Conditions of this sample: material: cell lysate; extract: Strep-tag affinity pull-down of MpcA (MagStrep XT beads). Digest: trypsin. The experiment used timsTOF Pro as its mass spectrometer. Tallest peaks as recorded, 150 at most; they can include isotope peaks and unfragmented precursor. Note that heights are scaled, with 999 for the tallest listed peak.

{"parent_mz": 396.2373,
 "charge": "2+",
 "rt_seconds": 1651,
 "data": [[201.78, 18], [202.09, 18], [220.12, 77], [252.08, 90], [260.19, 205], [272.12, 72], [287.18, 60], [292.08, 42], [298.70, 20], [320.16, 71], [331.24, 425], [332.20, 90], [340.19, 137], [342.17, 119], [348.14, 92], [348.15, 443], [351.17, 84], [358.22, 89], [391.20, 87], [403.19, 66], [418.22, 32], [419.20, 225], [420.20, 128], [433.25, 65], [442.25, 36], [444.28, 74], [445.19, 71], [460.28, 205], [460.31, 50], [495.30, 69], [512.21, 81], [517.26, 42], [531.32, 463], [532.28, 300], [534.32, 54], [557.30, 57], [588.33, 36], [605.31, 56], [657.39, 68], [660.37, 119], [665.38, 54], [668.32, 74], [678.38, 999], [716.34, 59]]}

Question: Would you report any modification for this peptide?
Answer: No modifications to list.

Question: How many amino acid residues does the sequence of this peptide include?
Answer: 7 residues long.

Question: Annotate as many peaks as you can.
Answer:
y(2)+: 260.19
internal AEA: 272.12
y(3)+: 331.24
b(3)+: 332.20
internal FAE: 348.15
internal FAEA: 419.20
internal FAEA M+1: 420.20
y(4)+: 460.28
y(5)+: 531.32
b(5)+: 532.28
y(6)-H2O+: 660.37
y(6)+: 678.38

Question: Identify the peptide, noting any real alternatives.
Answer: {"LFAEALK": 0.99}

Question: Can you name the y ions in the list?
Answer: y2, y3, y4, y5 and y6.